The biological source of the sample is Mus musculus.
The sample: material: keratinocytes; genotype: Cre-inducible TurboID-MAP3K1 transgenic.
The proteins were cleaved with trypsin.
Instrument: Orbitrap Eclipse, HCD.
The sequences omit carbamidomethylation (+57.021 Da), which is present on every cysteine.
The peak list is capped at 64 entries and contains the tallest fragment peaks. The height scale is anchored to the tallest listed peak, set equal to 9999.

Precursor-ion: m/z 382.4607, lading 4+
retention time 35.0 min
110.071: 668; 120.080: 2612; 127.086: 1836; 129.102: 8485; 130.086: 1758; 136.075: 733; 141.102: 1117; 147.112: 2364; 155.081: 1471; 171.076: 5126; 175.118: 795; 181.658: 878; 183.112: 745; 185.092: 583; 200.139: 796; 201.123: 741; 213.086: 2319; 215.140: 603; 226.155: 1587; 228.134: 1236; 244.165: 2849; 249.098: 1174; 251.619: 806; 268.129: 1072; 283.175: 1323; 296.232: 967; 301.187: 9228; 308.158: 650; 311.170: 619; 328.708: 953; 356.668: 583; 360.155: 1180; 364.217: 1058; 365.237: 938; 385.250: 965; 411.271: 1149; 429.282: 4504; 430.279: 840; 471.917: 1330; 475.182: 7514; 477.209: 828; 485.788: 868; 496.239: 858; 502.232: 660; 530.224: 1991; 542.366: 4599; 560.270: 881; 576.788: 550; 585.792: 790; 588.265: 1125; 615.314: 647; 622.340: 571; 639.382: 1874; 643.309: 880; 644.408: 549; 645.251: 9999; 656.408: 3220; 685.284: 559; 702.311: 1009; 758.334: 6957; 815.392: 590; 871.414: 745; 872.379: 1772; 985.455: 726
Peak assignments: none
Putative IDs: no confident match
Neutral mass: 1525.814 Da